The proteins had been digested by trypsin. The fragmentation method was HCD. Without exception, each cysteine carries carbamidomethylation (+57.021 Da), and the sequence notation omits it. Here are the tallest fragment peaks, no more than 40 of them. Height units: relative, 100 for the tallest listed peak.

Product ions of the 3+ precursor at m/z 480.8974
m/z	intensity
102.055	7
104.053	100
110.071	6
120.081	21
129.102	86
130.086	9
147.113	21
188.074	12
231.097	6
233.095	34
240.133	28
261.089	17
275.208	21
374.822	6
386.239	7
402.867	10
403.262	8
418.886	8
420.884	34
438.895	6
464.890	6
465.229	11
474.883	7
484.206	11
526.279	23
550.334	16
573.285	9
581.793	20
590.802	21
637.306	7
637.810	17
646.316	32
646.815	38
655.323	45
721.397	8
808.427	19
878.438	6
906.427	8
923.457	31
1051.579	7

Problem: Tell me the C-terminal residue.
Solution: It is lysine (K).

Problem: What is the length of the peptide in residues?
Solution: The peptide is 12 residues long.

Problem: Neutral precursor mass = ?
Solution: By the relation M = (m/z − 1.00728) × 3, M is 1439.670 Da.

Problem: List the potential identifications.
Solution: MEEKN[Deamidated]SGNFQKK, almost certain

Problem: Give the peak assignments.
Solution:
| m/z | ion |
|---|---|
| 102.055 | imm(E) |
| 104.053 | imm(M) |
| 120.081 | imm(F) |
| 129.102 | y1-H2O |
| 130.086 | y1-NH3 |
| 147.113 | y1 |
| 233.095 | a2 |
| 261.089 | b2 |
| 275.208 | y2 |
| 386.239 | y3-NH3 |
| 403.262 | y3 |
| 526.279 | y9²⁺ |
| 550.334 | y4 |
| 581.793 | y10-H2O²⁺ |
| 590.802 | y10²⁺ |
| 646.316 | y11-H2O²⁺ |
| 646.815 | y11-NH3²⁺ |
| 655.323 | y11²⁺ |
| 721.397 | y6 |
| 808.427 | y7 |
| 906.427 | y8-NH3 |
| 923.457 | y8 |

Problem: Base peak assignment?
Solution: m/z 104.053 is due to imm(M), that is, the immonium ion of methionine.

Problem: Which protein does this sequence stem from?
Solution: ATP-dependent DNA helicase Q1 (RECQL, P46063), residues 615 to 626.

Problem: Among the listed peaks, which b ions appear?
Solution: b2.